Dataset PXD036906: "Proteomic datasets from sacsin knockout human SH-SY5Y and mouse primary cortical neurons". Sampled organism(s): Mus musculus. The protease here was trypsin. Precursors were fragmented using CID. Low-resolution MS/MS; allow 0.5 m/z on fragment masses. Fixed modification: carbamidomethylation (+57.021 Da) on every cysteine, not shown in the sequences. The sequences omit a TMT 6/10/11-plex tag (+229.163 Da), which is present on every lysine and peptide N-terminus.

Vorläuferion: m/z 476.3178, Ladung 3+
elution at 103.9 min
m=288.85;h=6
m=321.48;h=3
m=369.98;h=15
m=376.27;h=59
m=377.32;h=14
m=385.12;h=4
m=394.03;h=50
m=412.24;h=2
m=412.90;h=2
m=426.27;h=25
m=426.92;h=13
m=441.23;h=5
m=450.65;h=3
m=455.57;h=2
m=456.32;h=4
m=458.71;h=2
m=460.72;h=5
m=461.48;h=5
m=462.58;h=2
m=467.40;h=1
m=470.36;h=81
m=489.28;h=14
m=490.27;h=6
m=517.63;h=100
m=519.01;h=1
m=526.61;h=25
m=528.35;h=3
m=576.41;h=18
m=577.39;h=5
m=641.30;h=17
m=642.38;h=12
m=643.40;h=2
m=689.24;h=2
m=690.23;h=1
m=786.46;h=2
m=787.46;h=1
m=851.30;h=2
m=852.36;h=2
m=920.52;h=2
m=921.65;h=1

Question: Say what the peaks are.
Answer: 517.63 b8-H2O 2+, 376.27 y1, 394.03 y5 2+, 426.27 b6 2+, 526.61 b8 2+, 576.41 y3, 641.30 b4, 369.98 b5 2+, 489.28 y2, 377.32 y1 M+1, 490.27 y2 M+1, 288.85 y3 2+, 577.39 y3 M+1, 528.35 b3

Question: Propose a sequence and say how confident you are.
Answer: VAQLPLSLK
Assignment confidence: 0.99